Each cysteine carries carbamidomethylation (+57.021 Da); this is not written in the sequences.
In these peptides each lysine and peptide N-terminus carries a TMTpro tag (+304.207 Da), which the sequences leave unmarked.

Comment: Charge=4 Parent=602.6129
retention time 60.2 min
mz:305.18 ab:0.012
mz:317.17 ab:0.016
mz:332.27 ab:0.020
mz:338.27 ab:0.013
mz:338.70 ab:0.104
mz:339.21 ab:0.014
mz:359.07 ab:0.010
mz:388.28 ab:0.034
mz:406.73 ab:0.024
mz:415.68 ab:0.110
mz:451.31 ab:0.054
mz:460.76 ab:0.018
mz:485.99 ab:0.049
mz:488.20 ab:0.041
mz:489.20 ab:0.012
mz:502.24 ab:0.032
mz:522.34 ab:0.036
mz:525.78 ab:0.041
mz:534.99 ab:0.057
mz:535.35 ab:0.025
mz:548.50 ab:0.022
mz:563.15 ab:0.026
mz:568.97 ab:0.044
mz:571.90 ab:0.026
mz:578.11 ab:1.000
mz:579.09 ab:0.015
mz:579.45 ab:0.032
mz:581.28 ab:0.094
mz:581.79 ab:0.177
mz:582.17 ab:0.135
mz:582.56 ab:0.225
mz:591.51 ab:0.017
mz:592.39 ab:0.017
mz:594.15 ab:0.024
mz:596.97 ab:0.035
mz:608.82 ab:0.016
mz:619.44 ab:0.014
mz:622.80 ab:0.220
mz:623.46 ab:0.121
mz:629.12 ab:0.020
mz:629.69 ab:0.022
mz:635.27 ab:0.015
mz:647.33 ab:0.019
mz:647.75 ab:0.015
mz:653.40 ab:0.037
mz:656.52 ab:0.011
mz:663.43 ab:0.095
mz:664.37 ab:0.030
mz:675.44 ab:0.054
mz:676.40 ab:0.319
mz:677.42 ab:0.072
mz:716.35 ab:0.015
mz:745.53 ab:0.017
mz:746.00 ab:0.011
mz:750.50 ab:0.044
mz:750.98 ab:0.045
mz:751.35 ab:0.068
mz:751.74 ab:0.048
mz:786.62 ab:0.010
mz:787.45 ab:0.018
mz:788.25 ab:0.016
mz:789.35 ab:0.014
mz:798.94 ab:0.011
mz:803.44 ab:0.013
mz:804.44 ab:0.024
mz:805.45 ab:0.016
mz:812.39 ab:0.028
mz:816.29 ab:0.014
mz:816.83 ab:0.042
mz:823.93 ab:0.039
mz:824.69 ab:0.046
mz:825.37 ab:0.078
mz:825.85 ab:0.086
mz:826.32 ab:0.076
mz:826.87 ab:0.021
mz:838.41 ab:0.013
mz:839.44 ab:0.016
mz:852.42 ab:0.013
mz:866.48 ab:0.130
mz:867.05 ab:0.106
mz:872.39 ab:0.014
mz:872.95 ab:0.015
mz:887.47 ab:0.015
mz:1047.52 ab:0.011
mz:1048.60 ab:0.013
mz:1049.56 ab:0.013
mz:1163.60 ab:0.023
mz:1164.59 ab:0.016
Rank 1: VALSHKPNFEPGAK
Probability: 99%
Runners-up: none found
Theoretical neutral mass: 2406.4205 Da; Share of listed intensity explained: 47%; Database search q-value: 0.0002; Protein: D-alanyl-D-alanine carboxypeptidase (KY5_7901, A0A291QMI9); Residues: 185-198; Protein's organism: Streptomyces formicae; Precursor neutral mass: 2406.422 Da; Residues the ladder does not order: V1-S4, P7-E10
Marked peaks:
- 578.11: b10^3
- 676.40: y4
- 582.56: y8^2
- 622.80: b6^2
- 866.48: b10^2
- 338.70: y4^2 or b4^2
- 677.42: y4 isotope
- 451.31: y1
- 675.44: b4
- 522.34: y2
- 579.45: y3
- 812.39: b5
- 1163.60: y8
- 1164.59: y8 isotope

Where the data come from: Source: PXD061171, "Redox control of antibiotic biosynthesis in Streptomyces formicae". The sample under study is from Streptomyces formicae. Recorded for this sample: material: whole-cell biomass; medium: SFM agar; time: 5 days growth. enzyme=trypsin. Instrument = Orbitrap Eclipse; fragmentation = CID. Fragments were measured at unit resolution, so match them within 0.5 m/z.